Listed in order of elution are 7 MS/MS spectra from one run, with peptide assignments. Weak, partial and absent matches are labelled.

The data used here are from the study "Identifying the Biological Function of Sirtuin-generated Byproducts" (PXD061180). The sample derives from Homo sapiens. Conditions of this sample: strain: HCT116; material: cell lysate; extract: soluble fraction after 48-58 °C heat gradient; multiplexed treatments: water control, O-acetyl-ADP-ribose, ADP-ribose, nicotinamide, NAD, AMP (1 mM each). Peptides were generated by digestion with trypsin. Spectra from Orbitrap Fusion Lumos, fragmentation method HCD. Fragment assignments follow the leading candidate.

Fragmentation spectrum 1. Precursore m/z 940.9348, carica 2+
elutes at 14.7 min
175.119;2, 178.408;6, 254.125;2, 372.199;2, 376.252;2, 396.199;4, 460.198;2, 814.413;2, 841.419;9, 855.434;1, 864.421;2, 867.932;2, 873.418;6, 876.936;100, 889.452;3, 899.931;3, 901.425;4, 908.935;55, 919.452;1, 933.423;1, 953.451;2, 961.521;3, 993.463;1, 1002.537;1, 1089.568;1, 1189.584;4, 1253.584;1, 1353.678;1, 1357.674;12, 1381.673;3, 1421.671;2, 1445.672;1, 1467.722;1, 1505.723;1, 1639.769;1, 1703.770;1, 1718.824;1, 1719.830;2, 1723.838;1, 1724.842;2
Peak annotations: {"175.119": "y1 +R", "1253.584": "y10", "1421.671": "y12 +PA", "460.198": "b3 +[+42.0106]-M[+15.9949]NR", "953.451": "b8", "1445.672": "b12", "372.199": "y3-CH4SO", "864.421": "y7-CH4SO", "993.463": "y8-CH4SO", "1189.584": "y10-CH4SO", "1357.674": "y12-CH4SO", "396.199": "b3-CH4SO", "889.452": "b8-CH4SO", "1002.537": "b9-CH4SO", "1089.568": "b10-CH4SO", "1381.673": "b12-CH4SO", "908.935": "prec-CH4SO++"}
Interpretation: [+42.0106]-M[+15.9949]NRPAPVEISYENM[+15.9949]R (confidence 0.90)
PTMs: acetylation on the N-terminus, oxidation on M1 and oxidation on M14 | Formula: C78H125N23O27S2 | Intensity explained: 39% | Backbone bonds with an ion: 5 of 14 | Source protein: Protein tyrosine phosphatase type IVA 2 (PTP4A2, Q12974) | Location: 1-15 | Protein's organism: Homo sapiens

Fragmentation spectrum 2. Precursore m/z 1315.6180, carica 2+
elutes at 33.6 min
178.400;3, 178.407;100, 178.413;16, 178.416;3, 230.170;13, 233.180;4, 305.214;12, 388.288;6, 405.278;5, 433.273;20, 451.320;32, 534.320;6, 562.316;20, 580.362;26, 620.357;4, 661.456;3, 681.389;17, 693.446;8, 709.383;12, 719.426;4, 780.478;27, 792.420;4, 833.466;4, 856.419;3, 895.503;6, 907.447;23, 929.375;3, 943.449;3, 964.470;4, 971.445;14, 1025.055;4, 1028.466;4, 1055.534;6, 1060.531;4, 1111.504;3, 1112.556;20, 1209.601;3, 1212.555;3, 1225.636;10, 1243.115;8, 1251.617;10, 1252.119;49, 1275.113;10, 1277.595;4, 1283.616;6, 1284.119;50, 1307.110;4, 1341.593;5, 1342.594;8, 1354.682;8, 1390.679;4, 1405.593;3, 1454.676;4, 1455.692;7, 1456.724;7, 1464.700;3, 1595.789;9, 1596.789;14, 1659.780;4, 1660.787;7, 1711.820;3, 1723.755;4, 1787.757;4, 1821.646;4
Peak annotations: {"451.320": "y1 +K[+304.2071]", "580.362": "y2 +E", "693.446": "y3 +I", "780.478": "y4 +S", "895.503": "y5 +D", "1055.534": "y6 +C[+57.0215]", "1112.556": "y7 +G", "1225.636": "y8 +L", "1354.682": "y9 +E", "1659.780": "y12 +GM[+15.9949]T", "433.273": "b1 +[+304.2071]-Q", "562.316": "b2 +E", "709.383": "b3 +F", "856.419": "b4 +M[+15.9949]", "971.445": "b5 +D", "1028.466": "b6 +G", "1405.593": "b9 +M[+15.9949]TE", "1595.789": "y12-CH4SO", "792.420": "b4-CH4SO", "907.447": "b5-CH4SO", "964.470": "b6-CH4SO", "1111.504": "b7-CH4SO", "1212.555": "b8-CH4SO", "1341.593": "b9-CH4SO", "1454.676": "b10-CH4SO", "405.278": "a1", "534.320": "a2", "681.389": "a3", "943.449": "a5", "1283.616": "prec-CH4SO++", "1307.110": "prec-NH3++", "305.214": "intact tag", "1342.594": "b9-CH4SO 13C", "1596.789": "y12-CH4SO 13C", "1660.787": "y12 13C"}
Interpretation: [+304.2071]-QEFM[+15.9949]DGM[+15.9949]TELGC[+57.0215]DSIEK[+304.2071] (confidence 0.99)
PTMs: a TMTpro tag on the N-terminus, oxidation on M4, oxidation on M7, carbamidomethylation on C12 and a TMTpro tag on K17 | Formula: C97[13C]14H178N22[15N]4O40S3 | Intensity explained: 51% | Backbone bonds with an ion: 15 of 16 | Source protein: DCN1-like protein 1 (DCUN1D1, Q96GG9) | Location: 120-136 | Protein's organism: Homo sapiens

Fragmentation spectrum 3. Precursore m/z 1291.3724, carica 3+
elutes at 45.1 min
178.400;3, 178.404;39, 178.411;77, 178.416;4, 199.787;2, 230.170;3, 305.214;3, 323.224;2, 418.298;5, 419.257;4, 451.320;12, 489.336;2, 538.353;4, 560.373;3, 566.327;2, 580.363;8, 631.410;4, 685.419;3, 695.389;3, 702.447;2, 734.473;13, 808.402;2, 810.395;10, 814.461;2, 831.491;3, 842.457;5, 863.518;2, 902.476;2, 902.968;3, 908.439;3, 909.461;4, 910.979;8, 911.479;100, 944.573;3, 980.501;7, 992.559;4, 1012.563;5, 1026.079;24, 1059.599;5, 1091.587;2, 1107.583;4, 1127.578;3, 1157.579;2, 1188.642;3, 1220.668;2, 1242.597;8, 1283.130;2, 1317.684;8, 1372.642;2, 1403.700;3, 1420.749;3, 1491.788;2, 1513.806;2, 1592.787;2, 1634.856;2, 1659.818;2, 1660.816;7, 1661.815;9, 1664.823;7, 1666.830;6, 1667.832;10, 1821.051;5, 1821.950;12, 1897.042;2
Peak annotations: none made
Interpretation: no reliable match

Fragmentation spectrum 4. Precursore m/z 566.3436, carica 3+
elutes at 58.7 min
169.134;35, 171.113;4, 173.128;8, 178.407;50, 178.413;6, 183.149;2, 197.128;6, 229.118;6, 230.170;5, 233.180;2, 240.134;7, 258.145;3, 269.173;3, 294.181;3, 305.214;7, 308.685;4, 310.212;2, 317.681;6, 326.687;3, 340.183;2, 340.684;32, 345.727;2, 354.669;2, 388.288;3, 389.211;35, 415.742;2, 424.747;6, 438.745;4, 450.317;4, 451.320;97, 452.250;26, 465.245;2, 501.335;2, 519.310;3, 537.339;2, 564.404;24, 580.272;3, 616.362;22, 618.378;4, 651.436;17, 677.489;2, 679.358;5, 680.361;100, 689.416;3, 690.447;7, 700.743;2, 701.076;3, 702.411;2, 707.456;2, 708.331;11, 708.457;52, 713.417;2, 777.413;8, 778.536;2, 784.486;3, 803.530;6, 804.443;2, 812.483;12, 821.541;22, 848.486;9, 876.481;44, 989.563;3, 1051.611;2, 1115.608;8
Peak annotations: {"451.320": "y1 +K[+304.2071]", "564.404": "y2 +I", "708.457": "y4 +SG", "821.541": "y5 +L", "777.413": "b4", "389.211": "b4++", "876.481": "b5 +V", "438.745": "b5++", "989.563": "b6 +L", "690.447": "y4-H2O", "345.727": "y4-H2O++", "803.530": "y5-H2O", "1115.608": "b8-H2O", "848.486": "a5", "171.113": "int. GI", "240.134": "int. LSG-H2O", "258.145": "int. LSG", "305.214": "intact tag"}
Interpretation: [+304.2071]-DRSNVLSGIK[+304.2071] (confidence 0.50)

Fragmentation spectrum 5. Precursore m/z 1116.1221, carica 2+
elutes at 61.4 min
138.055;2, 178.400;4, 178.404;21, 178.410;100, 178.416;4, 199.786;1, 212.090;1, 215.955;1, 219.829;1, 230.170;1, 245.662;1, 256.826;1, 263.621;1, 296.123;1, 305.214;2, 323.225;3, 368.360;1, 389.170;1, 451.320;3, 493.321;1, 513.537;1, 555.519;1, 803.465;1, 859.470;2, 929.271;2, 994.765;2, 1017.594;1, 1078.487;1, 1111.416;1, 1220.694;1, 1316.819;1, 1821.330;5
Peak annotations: none made
Interpretation: none found

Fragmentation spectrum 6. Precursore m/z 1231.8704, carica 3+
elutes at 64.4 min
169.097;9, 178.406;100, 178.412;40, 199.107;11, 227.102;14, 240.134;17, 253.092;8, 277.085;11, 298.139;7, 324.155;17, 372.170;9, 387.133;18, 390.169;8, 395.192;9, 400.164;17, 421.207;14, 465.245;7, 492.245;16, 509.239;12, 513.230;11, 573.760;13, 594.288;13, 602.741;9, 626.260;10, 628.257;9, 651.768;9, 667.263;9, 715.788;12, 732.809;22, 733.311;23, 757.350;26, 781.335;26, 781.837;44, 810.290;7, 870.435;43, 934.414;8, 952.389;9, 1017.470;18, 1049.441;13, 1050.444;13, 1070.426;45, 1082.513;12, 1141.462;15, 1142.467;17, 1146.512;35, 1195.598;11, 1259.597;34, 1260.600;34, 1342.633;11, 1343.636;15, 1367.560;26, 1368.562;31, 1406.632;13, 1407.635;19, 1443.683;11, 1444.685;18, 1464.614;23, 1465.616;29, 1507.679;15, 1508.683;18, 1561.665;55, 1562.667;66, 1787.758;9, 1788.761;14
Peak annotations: {"513.230": "y4", "628.257": "y5 +D", "1070.426": "y9", "1141.462": "y10 +A", "1367.560": "y12 +PE", "1464.614": "y13 +P", "732.809": "y13++", "1561.665": "y14 +P", "781.335": "y14++", "1787.758": "y16 +PE", "465.245": "b1 +[+304.2071]-C[+57.0215]", "594.288": "b2 +E", "757.350": "b3 +Y", "870.435": "b4 +L", "1017.470": "b5 +M[+15.9949]", "1146.512": "b6 +E", "1259.597": "b7 +L", "1406.632": "b8 +M[+15.9949]", "1507.679": "b9 +T", "1082.513": "b6-CH4SO", "1195.598": "b7-CH4SO", "1342.633": "b8-CH4SO", "1443.683": "b9-CH4SO", "240.134": "int. PAA", "298.139": "int. PEA", "324.155": "int. PEP", "387.133": "int. C[+57.0215]PE", "390.169": "int. LM[+15.9949]E", "395.192": "int. PPEA", "400.164": "int. PAAC[+57.0215]", "421.207": "int. PEPP", "492.245": "int. PPPEA", "626.260": "int. PAAC[+57.0215]PE", "733.311": "y13++ 13C", "781.837": "y14++ 13C", "1142.467": "y10 13C", "1260.600": "b7 13C", "1343.636": "b8-CH4SO 13C", "1368.562": "y12 13C", "1407.635": "b8 13C", "1444.685": "b9-CH4SO 13C", "1465.616": "y13 13C", "1508.683": "b9 13C", "1562.667": "y14 13C", "1788.761": "y16 13C"}
Interpretation: [+304.2071]-C[+57.0215]EYLM[+15.9949]ELM[+15.9949]TPAAC[+57.0215]PEPPPEAPTEDDHDEL (confidence 0.99)
PTMs: a TMTpro tag on the N-terminus, carbamidomethylation on C1, oxidation on M5, oxidation on M8 and carbamidomethylation on C13 | Formula: C150[13C]7H238N34[15N]2O58S4 | Intensity explained: 75% | Backbone bonds with an ion: 17 of 28 | Source protein: Glucosidase 2 subunit beta (PRKCSH, P14314) | Location: 500-528 | Protein's organism: Homo sapiens

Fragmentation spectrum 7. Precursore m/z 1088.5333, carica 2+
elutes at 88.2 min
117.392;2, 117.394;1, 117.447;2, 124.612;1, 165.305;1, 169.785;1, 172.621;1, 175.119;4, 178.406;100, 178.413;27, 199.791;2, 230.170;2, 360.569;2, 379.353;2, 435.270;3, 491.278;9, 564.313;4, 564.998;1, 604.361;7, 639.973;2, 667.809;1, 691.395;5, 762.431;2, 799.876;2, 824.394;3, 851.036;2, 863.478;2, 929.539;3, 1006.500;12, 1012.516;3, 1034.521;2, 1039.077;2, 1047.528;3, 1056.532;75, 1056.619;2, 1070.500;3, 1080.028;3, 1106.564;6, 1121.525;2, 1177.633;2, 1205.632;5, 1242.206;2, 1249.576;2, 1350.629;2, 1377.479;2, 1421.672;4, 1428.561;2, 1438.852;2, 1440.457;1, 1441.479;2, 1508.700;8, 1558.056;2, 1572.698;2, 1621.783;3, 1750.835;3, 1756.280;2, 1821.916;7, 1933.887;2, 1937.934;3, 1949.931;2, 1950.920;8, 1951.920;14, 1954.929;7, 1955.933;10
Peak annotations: {"175.119": "y1 +R", "435.270": "y3 +IF", "564.313": "y4 +E", "824.394": "y6 +ME", "1070.500": "y8 +VM[+15.9949]", "1572.698": "y13", "491.278": "b2 +[+304.2071]-GE", "604.361": "b3 +I", "691.395": "b4 +S", "762.431": "b5 +A", "863.478": "b6 +T", "1106.564": "b8 +QD", "1205.632": "b9 +V", "1006.500": "y8-CH4SO", "1121.525": "y9-CH4SO", "1350.629": "y11-CH4SO", "1421.672": "y12-CH4SO", "1508.700": "y13-CH4SO", "1621.783": "y14-CH4SO", "1750.835": "y15-CH4SO", "1937.934": "b15-CH4SO", "1177.633": "a9", "1056.532": "prec-CH4SO++"}
Interpretation: [+304.2071]-GEISATQDVM[+15.9949]MEEIFR (confidence 0.85)
PTMs: a TMTpro tag on the N-terminus and oxidation on M10 | Formula: C86[13C]7H151N21[15N]2O32S2 | Intensity explained: 41% | Backbone bonds with an ion: 11 of 15 | Source protein: Bleomycin hydrolase (BLMH, Q13867) | Location: 203-218 | Protein's organism: Homo sapiens